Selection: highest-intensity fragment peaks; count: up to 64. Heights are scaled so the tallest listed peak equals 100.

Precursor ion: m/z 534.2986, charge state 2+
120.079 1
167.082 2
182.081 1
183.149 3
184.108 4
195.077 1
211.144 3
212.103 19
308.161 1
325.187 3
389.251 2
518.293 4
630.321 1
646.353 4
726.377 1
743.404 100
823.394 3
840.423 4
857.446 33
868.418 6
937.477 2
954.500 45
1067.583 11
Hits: {"IPNPQERTL": "99%"}
Modified residues: none | Precursor error: +5.2 ppm | Explained intensity: 94% | Measured neutral mass: 1066.583 Da
Assignments: 183.149 (a2) | 184.108 (internal PN-CO) | 211.144 (b2) | 212.103 (internal PN) | 308.161 (b3-NH3) | 325.187 (b3) | 389.251 (y3) | 518.293 (y4) | 646.353 (y5) | 726.377 (y6-NH3) | 743.404 (y6) | 840.423 (y7-NH3) | 857.446 (y7) | 937.477 (y8-NH3) | 954.500 (y8) | 1067.583 (precursor)

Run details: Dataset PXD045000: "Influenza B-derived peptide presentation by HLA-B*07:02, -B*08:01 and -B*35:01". The sample was obtained from Homo sapiens. Experimental condition: strain: C1R.B*35:01; material: B-lymphoblastoid cells; genotype: transfected with HLA-B*35:01; treatment: uninfected; extract: HLA class I peptides immunopurified with W6/32 antibody; fraction: pool 2. Note that the peptides were measured with no protease digestion. The mass spectrometer was Q Exactive.